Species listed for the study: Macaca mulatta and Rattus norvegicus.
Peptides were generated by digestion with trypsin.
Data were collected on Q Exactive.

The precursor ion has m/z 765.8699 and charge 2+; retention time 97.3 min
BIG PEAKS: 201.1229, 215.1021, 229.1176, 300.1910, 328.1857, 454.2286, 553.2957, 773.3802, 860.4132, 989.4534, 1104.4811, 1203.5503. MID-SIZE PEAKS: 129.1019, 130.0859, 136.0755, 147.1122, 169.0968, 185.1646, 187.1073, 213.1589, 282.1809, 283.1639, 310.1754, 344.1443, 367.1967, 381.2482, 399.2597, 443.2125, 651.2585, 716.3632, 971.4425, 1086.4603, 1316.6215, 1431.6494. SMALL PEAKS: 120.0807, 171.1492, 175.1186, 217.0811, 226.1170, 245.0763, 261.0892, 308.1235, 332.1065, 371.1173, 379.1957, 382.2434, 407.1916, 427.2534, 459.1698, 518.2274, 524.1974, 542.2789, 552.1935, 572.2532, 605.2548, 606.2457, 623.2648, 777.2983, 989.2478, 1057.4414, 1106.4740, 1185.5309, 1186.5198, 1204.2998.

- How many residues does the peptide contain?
  14 residues long.

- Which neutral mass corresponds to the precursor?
  1529.725 Da, obtained as 2 × (m/z − 1.00728).

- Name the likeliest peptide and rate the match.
  VDLVDESGYVSGYK, high, 99%

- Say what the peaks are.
  129.1019 -> y1-H2O, 130.0859 -> y1-NH3, 136.0755 -> imm(Y), 147.1122 -> y1, 185.1646 -> internal LV-CO, 187.1073 -> a2, 201.1229 -> internal DL-CO, 213.1589 -> internal LV, 215.1021 -> b2, 217.0811 -> internal ES, 229.1176 -> internal DL, 245.0763 -> internal DE, 300.1910 -> a3, 308.1235 -> internal SGY, 310.1754 -> y2, 328.1857 -> b3, 332.1065 -> internal DES, 344.1443 -> internal VDE, 367.1967 -> y3, 399.2597 -> a4, 407.1916 -> internal SGYV, 427.2534 -> b4, 443.2125 -> internal DLVD, 454.2286 -> y4, 542.2789 -> b5, 553.2957 -> y5, 716.3632 -> y6, 773.3802 -> y7, 860.4132 -> y8, 971.4425 -> y9-H2O, 989.4534 -> y9, 1104.4811 -> y10, 1185.5309 -> y11-H2O, 1186.5198 -> y11-NH3, 1203.5503 -> y11, 1316.6215 -> y12, 1431.6494 -> y13

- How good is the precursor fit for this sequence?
  The deviation from the calculated m/z of 765.8698 is +0.2 ppm.

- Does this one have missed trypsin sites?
  The peptide contains none.

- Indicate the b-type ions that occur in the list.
  b2, b3, b4 and b5.